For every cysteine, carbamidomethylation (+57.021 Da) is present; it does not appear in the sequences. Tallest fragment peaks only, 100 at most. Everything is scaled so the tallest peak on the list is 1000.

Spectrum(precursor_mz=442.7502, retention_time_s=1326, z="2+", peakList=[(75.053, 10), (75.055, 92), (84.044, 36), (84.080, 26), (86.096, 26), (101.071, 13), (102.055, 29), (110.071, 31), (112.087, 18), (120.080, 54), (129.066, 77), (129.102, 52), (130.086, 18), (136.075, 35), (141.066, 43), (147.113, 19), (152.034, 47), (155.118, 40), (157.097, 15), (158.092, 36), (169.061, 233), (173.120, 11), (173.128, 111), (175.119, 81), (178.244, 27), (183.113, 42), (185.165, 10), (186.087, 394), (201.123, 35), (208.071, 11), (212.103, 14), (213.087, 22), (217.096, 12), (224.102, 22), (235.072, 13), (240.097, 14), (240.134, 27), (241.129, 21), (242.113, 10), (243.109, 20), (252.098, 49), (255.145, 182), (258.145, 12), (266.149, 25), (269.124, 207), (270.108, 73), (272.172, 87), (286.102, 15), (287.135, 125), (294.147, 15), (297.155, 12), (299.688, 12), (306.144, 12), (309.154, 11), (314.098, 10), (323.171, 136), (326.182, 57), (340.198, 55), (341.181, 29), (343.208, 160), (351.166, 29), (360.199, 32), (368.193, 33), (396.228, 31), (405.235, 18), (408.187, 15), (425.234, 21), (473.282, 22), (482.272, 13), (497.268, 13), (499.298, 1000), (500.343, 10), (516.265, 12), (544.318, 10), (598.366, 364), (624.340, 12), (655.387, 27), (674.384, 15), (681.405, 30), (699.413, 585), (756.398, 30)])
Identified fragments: {"84.044": "Q-NH3 immonium", "101.071": "Q immonium", "112.087": "R-NH3 immonium", "129.102": "VG-CO internal", "157.097": "VG internal", "158.092": "a(2)", "169.061": "b(2)-NH3", "173.128": "TV-CO internal", "175.119": "y(1)", "183.113": "TV-H2O internal", "186.087": "b(2)", "201.123": "TV internal", "240.134": "TVG-H2O internal", "255.145": "y(2)-NH3", "258.145": "TVG internal", "269.124": "b(3)-H2O", "270.108": "b(3)-NH3", "272.172": "y(2)", "287.135": "b(3)", "299.688": "y(6)++", "326.182": "y(3)-NH3", "343.208": "y(3)", "368.193": "b(4)-H2O", "405.235": "y(8)-H2O++", "482.272": "y(5)-NH3", "499.298": "y(5)", "598.366": "y(6)", "681.405": "y(7)-H2O", "699.413": "y(7)"}
Interpretation: GQTVGVAPR
ID confidence: 0.99
Calculated mass: 883.4876 Da
Cleavages seen: 6 of 8

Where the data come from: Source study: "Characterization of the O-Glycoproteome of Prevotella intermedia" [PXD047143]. The biological source of the sample is Prevotella intermedia ATCC 25611 = DSM 20706. Conditions of this sample: strain: ATCC 25611. Proteins were proteolysed with trypsin. The data come from Orbitrap Fusion Lumos.